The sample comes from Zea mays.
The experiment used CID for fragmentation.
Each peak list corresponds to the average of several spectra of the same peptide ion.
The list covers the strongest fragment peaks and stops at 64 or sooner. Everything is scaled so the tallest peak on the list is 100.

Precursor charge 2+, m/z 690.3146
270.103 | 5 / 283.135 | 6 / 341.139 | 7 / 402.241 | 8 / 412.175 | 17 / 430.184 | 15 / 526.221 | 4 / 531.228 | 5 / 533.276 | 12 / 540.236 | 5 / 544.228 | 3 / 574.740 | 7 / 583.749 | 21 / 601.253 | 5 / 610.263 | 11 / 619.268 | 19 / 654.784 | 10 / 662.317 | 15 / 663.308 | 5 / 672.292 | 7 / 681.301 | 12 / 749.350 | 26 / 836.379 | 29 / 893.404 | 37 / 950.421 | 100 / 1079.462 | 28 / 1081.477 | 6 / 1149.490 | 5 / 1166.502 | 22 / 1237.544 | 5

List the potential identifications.
AAASEGGSSEMNLR
Estimated confidence: almost certain, 99%

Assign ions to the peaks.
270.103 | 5 ? / 283.135 | 6 b(4)-H2O / 341.139 | 7 ? / 402.241 | 8 y(3) / 412.175 | 17 b(5)-H2O / 430.184 | 15 b(5) / 526.221 | 4 b(7)-H2O / 531.228 | 5 y(10)-H2O 2+ / 533.276 | 12 y(4) / 540.236 | 5 y(10) 2+ / 544.228 | 3 b(7) / 574.740 | 7 y(11)-H2O 2+ / 583.749 | 21 y(11) 2+ / 601.253 | 5 ? / 610.263 | 11 y(12)-H2O 2+ / 619.268 | 19 y(12) 2+ / 654.784 | 10 y(13) 2+ / 662.317 | 15 y(5) / 663.308 | 5 ? / 672.292 | 7 ? / 681.301 | 12 parent-H2O 2+ / 749.350 | 26 y(6) / 836.379 | 29 y(7) / 893.404 | 37 y(8) / 950.421 | 100 y(9) / 1079.462 | 28 y(10) / 1081.477 | 6 ? / 1149.490 | 5 ? / 1166.502 | 22 y(11) / 1237.544 | 5 y(12)

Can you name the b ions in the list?
b5 and b7.